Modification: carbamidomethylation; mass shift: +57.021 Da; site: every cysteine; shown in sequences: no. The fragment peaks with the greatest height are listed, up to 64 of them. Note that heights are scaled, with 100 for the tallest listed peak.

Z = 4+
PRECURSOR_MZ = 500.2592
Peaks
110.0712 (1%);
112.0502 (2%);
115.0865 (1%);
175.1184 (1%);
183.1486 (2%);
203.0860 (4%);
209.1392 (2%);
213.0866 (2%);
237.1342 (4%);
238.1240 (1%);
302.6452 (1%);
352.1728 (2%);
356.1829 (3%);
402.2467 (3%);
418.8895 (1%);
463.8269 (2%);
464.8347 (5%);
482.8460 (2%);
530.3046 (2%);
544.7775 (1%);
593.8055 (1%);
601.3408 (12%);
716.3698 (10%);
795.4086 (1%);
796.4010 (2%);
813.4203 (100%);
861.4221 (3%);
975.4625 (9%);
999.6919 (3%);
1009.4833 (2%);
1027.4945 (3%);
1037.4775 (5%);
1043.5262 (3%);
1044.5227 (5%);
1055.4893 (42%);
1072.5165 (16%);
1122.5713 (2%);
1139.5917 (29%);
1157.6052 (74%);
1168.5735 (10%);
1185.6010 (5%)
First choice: HVHTEEKNPLPDAQNIR (prob. 99%)
Mods: none | Elemental formula: C85H136N28O28 | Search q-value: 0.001 | Protein match: Thypedin (A0A913YEG0)
Annotation: imm H at 110.07, y1 at 175.12, a2 at 209.14, internal PD at 213.09, b2 at 237.13, b4 2+ at 238.12, b5 2+ at 302.65, b3-H2O at 356.18, y3 at 402.25, y4 at 530.30, y5 at 601.34, y6 at 716.37, y7-H2O at 795.41, y7-NH3 at 796.40, y7 at 813.42, b7 at 861.42, b8 at 975.46, a9 at 1044.52, b9-NH3 at 1055.49, b9 at 1072.52, a10 at 1157.61, b10-NH3 at 1168.57, b10 at 1185.60

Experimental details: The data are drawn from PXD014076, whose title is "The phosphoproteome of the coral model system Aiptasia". This sample is of Exaiptasia diaphana origin. Sample details: material: whole anemones; extract: TiO2 phosphopeptide enrichment after high pH fractionation. Proteins were digested with trypsin. Peaks come from MaxQuant's processed lists, in which most multiply charged fragments are given as 1+.